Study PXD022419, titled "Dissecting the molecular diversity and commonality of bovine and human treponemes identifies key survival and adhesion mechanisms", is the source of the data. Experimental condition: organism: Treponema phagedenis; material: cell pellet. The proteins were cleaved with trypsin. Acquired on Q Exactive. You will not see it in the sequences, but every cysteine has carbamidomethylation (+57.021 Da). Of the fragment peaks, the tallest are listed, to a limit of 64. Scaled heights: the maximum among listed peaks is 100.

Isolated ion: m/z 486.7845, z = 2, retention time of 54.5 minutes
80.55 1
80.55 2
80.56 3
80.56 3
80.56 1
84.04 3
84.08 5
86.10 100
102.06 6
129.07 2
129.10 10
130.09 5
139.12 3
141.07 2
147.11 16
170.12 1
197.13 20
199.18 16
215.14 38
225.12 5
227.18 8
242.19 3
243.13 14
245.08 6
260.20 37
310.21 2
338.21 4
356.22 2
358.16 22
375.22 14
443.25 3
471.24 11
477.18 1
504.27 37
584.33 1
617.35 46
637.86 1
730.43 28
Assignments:
- 147.11: y1 +K
- 260.20: y2 +L
- 375.22: y3 +D
- 504.27: y4 +E
- 617.35: y5 +I
- 730.43: y6 +L
- 243.13: b2 +EL
- 356.22: b3 +L
- 129.10: y1-H2O
- 130.09: y1-NH3
- 242.19: y2-H2O
- 225.12: b2-H2O
- 338.21: b3-H2O
- 102.06: a1
- 215.14: a2
- 199.18: int(LL-CO)
- 227.18: int(LL)
- 245.08: int(ED)
- 358.16: int(IED)
- 471.24: int(LIED)
- 84.04: Imm-E-H2O
- 84.08: Imm-K-NH3
- 86.10: Imm-L/I
First choice: ELLIEDLK
Confidence in the match: 0.99
Modified residues: none
Chemical formula: C44H77N9O15
Precursor mass error: +0.5 ppm
Matched intensity: 91%
Order taken from the database: E1-L2